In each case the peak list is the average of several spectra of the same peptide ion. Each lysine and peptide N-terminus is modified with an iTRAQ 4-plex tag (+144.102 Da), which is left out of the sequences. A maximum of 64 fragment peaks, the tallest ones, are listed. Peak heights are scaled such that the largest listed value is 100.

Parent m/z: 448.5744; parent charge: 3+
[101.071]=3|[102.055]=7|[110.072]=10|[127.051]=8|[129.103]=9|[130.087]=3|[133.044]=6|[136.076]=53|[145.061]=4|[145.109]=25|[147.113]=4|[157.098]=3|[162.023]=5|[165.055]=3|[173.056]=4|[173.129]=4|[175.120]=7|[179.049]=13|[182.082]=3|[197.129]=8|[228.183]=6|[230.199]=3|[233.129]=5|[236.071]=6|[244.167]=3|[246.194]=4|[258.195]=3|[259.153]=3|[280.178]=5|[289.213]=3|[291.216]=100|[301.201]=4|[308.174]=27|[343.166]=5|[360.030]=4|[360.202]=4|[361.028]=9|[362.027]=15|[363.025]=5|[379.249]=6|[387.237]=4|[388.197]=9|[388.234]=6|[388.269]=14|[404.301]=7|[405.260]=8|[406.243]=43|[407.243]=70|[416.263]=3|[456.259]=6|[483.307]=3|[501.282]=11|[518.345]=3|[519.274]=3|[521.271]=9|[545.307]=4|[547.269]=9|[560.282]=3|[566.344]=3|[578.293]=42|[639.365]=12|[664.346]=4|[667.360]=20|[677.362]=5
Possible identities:
1. YVPYVGDDK, 0.99
Mods: only the fixed ones | Monoisotopic mass: 1342.7013 Da | Matched intensity: 64% | Bond coverage: 7 of 8
Fragment assignments: 129.103 [int(VG-CO)]; 136.076 [immonium Y]; 145.061 [int(GD-CO)]; 145.109 [whole tag]; 157.098 [int(VG)]; 173.056 [int(GD)]; 197.129 [int(VP)]; 280.178 [a1]; 291.216 [y1]; 308.174 [b1]; 379.249 [a2]; 388.234 [y2-H2O]; 406.243 [y2]; 407.243 [b2]; 521.271 [y3]; 560.282 [y4-H2O]; 578.293 [y4]; 639.365 [a4]; 667.360 [b4]; 677.362 [y5]

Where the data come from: Derived from Plasmodium falciparum. Note that fragmentation was by HCD.